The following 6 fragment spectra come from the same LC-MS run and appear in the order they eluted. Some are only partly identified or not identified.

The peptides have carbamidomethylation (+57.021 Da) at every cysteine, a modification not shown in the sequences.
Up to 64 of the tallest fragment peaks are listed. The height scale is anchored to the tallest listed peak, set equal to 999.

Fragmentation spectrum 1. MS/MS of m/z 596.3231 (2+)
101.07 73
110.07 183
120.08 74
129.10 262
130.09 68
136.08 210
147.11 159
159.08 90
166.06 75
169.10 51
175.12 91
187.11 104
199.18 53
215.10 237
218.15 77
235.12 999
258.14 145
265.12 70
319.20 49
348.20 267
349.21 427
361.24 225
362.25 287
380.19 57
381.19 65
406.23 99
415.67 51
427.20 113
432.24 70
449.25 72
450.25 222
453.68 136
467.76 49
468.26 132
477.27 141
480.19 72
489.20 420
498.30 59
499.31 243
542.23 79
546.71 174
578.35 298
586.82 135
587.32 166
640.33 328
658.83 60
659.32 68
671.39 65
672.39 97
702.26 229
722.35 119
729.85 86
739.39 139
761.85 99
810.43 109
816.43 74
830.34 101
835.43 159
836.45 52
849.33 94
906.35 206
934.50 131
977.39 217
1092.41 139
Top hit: TGVVLSNKMDK
Est. probability: 0.90
Mods: none; Intensity explained: 14%; Bonds covered: 5 of 10
Matched peaks: 147.11 (y1); 722.35 (y6); 835.43 (y7); 934.50 (y8); 467.76 (y8(2+)); 159.08 (b2); 258.14 (b3); 129.10 (y1-H2O); 130.09 (y1-NH3); 587.32 (precursor-H2O(2+))
Another precursor seems to contribute: TYGGHGEQM[Oxidation]AVYASTAK, charge 3, m/z 596.27; its peaks: 218.15 (y2); 265.12 (b2); 319.20 (y3); 406.23 (y4); 477.27 (y5); 640.33 (y6); 739.39 (y7); 810.43 (y8); 830.34 (b8)

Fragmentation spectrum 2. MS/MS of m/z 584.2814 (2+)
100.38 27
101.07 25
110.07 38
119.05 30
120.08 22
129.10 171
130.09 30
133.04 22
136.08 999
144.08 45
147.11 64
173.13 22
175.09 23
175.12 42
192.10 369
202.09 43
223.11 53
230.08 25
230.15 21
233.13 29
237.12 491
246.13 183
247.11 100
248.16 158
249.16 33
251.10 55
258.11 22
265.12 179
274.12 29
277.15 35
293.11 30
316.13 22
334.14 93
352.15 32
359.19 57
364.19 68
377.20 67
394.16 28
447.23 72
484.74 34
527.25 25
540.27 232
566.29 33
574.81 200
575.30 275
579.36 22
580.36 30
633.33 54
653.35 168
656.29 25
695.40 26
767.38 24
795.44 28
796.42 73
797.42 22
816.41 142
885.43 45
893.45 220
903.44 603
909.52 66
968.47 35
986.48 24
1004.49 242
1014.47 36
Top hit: YTSYIYETK
Est. probability: 0.99
Mods: none; Intensity explained: 65%; Bonds covered: 8 of 8
Matched peaks: 147.11 (y1); 248.16 (y2); 377.20 (y3); 540.27 (y4); 653.35 (y5); 816.41 (y6); 903.44 (y7); 1004.49 (y8); 265.12 (b2); 352.15 (b3); 129.10 (y1-H2O); 130.09 (y1-NH3); 230.15 (y2-H2O); 359.19 (y3-H2O); 885.43 (y7-H2O); 986.48 (y8-H2O); 247.11 (b2-H2O); 334.14 (b3-H2O); 237.12 (a2); 223.11 (internal-SY-CO); 249.16 (internal-YI-CO); 251.10 (internal-SY); 277.15 (internal-YI); 293.11 (internal-YE); 364.19 (internal-SYI); 394.16 (internal-YET); 527.25 (internal-SYIY); 136.08 (imm Y)

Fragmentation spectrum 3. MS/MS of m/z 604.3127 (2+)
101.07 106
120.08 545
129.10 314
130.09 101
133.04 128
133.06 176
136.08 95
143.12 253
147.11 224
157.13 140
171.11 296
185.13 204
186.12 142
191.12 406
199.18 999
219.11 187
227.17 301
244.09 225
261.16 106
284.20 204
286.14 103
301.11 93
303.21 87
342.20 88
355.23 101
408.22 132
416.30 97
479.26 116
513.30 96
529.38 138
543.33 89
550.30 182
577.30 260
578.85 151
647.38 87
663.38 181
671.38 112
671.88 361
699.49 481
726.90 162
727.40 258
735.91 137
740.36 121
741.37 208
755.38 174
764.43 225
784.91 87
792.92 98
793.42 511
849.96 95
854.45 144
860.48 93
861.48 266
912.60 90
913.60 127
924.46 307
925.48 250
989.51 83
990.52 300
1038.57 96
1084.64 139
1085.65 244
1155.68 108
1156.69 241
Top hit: AFEDVDGITLK
Est. probability: 0.90
Mods: none; Intensity explained: 15%; Bonds covered: 3 of 10
Matched peaks: 147.11 (y1); 860.48 (y8); 989.51 (y9); 219.11 (b2); 129.10 (y1-H2O); 130.09 (y1-NH3); 191.12 (a2); 120.08 (imm F)
Another precursor seems to contribute: NGLCTIAAFNK, charge 2, m/z 604.81; its peaks: 261.16 (y2); 408.22 (y3); 479.26 (y4); 550.30 (y5); 663.38 (y6); 764.43 (y7); 924.46 (y8)

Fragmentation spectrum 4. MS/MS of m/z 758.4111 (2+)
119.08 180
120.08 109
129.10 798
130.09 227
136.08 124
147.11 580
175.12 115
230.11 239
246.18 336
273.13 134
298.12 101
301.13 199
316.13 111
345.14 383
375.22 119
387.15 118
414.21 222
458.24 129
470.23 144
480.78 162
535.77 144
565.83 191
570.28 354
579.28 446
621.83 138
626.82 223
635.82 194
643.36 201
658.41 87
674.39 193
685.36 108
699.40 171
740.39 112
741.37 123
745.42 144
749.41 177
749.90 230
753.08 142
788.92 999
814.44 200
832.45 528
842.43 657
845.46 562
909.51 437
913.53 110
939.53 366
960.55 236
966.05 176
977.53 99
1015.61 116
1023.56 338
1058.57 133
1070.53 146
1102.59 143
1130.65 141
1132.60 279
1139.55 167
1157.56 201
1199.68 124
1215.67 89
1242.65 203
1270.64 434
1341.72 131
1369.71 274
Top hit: LGM[Oxidation]NGQQIALVLDK
Est. probability: 0.60
Matched peaks: 147.11 (y1); 375.22 (y3); 658.41 (y6); 1369.71 (b13); 129.10 (y1-H2O); 130.09 (y1-NH3); 1341.72 (a13); 749.41 (precursor-H2O(2+)); 749.90 (precursor-NH3(2+))
Another precursor seems to contribute: TQDIKLPSFDGLKSENIITR, charge 3, m/z 759.08; its peaks: 175.12 (y1); 230.11 (b2); 345.14 (b3); 699.40 (b6); 745.42 (y6); 832.45 (y7); 960.55 (y8); 1130.65 (y10)

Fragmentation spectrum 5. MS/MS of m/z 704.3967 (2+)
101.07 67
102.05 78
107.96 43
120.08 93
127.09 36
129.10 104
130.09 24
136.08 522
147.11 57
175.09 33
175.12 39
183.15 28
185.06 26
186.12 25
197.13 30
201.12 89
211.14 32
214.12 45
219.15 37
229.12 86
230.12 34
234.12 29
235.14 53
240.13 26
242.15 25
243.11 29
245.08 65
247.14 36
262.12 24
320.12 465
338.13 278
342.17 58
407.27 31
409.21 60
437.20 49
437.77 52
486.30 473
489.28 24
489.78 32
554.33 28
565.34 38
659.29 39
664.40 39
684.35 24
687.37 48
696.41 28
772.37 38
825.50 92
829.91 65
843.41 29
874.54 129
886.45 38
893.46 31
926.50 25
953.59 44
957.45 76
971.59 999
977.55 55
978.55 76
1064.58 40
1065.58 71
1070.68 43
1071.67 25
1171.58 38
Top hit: SSYVPPIVFTGLK
Est. probability: 0.99
Mods: none; Intensity explained: 66%; Bonds covered: 6 of 12
Matched peaks: 147.11 (y1); 565.34 (y5); 664.40 (y6); 874.54 (y8); 437.77 (y8(2+)); 971.59 (y9); 486.30 (y9(2+)); 338.13 (b3); 437.20 (b4); 129.10 (y1-H2O); 130.09 (y1-NH3); 320.12 (b3-H2O); 409.21 (a4); 183.15 (internal-PI-CO); 197.13 (internal-VP); 211.14 (internal-PI); 219.15 (internal-VF-CO); 247.14 (internal-VF); 407.27 (internal-VPPI); 554.33 (internal-PPIVF); 120.08 (imm F); 136.08 (imm Y)
Another precursor seems to contribute: VNQIGSLTETLNAIEM[Oxidation]AHR, charge 3, m/z 705.03; its peaks: 175.12 (y1); 214.12 (b2); 659.29 (y5); 772.37 (y6); 843.41 (y7); 957.45 (y8); 1171.58 (y10)

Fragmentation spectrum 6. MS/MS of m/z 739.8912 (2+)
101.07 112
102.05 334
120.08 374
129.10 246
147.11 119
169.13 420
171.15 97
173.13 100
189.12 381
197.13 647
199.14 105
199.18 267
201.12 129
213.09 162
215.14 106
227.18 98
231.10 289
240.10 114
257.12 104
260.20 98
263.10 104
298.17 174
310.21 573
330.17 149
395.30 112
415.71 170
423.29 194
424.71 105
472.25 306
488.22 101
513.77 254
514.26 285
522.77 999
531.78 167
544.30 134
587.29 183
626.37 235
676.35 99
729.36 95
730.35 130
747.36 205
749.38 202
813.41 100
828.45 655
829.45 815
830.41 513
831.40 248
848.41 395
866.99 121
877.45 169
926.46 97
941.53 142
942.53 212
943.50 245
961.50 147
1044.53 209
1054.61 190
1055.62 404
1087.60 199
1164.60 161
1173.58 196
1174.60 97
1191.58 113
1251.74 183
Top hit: QQFTELTITEVVA
Est. probability: 0.99
Mods: none; Intensity explained: 19%; Bonds covered: 6 of 12
Matched peaks: 189.12 (y2); 257.12 (b2); 747.36 (b6); 848.41 (b7); 961.50 (b8); 1191.58 (b10); 240.10 (b2-NH3); 1044.53 (b9-H2O); 1173.58 (b10-H2O); 101.07 (a1); 330.17 (internal-TEV); 102.05 (imm E); 120.08 (imm F)
Another precursor seems to contribute: LIPVLIPDNEILK, charge 2, m/z 738.96; its peaks: 147.11 (y1); 227.18 (b2); 260.20 (y2); 423.29 (b4); 828.45 (y7); 941.53 (y8); 1054.61 (y9)

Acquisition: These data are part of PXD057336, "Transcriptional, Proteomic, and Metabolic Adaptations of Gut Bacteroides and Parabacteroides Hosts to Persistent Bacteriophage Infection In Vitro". Peptides were generated by digestion with trypsin. Acquired on Orbitrap Exploris 480 with HCD.